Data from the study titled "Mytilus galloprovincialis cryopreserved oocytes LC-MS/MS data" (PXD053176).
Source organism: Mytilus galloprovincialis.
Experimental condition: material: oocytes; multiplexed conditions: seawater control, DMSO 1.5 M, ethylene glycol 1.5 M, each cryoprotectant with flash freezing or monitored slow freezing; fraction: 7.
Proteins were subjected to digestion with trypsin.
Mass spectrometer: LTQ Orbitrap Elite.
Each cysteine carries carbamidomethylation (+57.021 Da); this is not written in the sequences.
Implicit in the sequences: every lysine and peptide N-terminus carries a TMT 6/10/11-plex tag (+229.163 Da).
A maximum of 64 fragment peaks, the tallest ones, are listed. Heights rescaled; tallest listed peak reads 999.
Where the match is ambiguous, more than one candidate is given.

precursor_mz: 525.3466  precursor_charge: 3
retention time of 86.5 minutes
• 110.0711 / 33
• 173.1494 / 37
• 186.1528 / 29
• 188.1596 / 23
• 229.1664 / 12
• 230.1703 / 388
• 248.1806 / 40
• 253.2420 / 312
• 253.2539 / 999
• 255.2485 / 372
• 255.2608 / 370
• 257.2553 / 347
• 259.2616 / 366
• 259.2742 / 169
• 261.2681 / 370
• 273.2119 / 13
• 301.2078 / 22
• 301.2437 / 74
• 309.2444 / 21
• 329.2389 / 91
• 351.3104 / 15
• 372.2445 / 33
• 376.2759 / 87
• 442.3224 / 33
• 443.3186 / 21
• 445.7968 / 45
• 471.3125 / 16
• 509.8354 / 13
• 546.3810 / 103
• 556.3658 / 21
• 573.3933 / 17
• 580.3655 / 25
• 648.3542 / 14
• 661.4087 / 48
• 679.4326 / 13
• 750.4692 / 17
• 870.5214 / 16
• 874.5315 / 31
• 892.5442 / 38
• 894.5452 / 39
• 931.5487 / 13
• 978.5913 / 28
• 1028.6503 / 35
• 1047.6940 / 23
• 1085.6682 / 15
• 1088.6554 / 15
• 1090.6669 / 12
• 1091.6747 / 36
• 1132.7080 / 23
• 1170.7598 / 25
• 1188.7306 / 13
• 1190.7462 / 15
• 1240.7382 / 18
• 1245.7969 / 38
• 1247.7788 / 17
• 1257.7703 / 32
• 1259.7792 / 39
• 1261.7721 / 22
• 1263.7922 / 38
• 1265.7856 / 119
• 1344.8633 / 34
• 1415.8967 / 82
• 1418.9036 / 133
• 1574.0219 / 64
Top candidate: VINKDGIK, probability 90%
Calculated monoisotopic mass: 1573.0172 Da
Error: +0.5 ppm
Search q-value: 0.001
Protein match: Proteasome subunit beta (MGAL_10B071292, A0A8B6CKU0)
Residues whose order the peaks leave open: none
Matched peaks: 230.1703 cleaved tag; 301.2437 a1; 329.2389 b1; 376.2759 y1; 442.3224 b2; 509.8354 y5²⁺; 546.3810 y3; 556.3658 b3; 661.4087 y4; 1028.6503 b5; 1085.6682 b6; 1132.7080 y6; 1245.7969 y7; 1574.0219 precursor